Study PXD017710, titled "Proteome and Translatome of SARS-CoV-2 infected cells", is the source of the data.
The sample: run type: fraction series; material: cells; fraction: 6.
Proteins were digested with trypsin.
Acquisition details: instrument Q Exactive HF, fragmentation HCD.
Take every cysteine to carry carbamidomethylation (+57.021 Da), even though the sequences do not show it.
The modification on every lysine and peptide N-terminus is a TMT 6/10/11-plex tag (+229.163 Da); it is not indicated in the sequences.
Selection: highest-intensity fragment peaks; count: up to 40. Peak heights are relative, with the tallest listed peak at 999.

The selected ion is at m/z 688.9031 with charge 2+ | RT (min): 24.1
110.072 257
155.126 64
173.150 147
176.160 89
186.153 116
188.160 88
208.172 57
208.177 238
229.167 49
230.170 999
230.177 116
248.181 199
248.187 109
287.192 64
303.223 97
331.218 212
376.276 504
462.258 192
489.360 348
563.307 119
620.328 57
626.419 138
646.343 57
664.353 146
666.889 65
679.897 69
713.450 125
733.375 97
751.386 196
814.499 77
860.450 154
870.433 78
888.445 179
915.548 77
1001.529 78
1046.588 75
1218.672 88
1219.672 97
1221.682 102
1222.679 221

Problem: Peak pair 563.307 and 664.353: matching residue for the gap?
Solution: A difference of 101.046 is observed; it matches threonine (T), residue mass 101.048.

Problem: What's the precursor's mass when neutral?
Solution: 1375.792 Da; that is (m/z − 1.00728) times 2.

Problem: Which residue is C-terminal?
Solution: K, that is, lysine.

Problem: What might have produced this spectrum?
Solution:
- TMTTSHLK (prob. 99%)

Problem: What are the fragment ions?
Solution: 376.276 y1 | 489.360 y2 | 626.419 y3 | 713.450 y4 | 814.499 y5 | 915.548 y6 | 1046.588 y7 | 331.218 b1 | 462.258 b2 | 563.307 b3 | 664.353 b4 | 751.386 b5 | 888.445 b6 | 1001.529 b7 | 646.343 b4-H2O | 733.375 b5-H2O | 870.433 b6-H2O | 303.223 a1 | 860.450 a6 | 679.897 p-H2O++ | 110.072 H immonium | 230.170 cleaved tag

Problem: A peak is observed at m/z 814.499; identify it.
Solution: For m/z 814.499, the assignment is y5: the last 5 residues (TSHLK), charge 1+.

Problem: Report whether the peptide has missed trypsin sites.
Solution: Missed cleavages: none.

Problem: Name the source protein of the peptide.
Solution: Dr1-associated corepressor (DRAP1, Q14919), residues 64 to 71.

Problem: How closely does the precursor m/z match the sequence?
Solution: The expected m/z is 688.9022, making the error +1.3 ppm.